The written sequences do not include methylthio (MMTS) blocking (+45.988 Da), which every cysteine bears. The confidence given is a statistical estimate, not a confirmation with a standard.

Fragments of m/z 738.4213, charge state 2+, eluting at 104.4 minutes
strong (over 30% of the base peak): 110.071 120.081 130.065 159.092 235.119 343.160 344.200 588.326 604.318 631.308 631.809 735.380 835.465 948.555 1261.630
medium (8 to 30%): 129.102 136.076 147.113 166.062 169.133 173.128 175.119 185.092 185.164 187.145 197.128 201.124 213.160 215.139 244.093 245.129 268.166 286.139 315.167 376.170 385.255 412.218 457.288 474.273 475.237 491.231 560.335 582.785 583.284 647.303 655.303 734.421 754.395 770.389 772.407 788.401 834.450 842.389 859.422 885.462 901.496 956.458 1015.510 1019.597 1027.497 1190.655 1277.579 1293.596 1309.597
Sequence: LTAGNALTFLGLER, 90%
Molecular formula: C66H110N18O20 | Monoisotopic mass: 1474.8144 Da | Precursor mass error: +9.3 ppm | Share of listed intensity explained: 17% | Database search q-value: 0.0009 | Measured neutral mass: 1474.828 Da | Residues whose order the peaks leave open: L1-T2, G4-N5, F9-L10, G11-E13
Peaks accounted for: {"120.081": "immonium F", "175.119": "y1", "187.145": "a2", "197.128": "b2-H2O", "215.139": "b2", "268.166": "b3-H2O", "474.273": "y4", "734.421": "y6", "835.465": "y7", "948.555": "y8", "1019.597": "y9", "1190.655": "y11"}

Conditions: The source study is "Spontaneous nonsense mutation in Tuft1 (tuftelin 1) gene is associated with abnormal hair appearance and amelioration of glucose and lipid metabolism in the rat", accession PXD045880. Source species: Rattus norvegicus. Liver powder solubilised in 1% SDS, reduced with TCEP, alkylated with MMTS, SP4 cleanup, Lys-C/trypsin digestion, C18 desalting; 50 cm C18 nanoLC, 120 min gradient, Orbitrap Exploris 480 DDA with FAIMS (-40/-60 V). Cleaved with trypsin. The mass spectrometer used was Orbitrap Exploris 480, with HCD as the fragmentation method.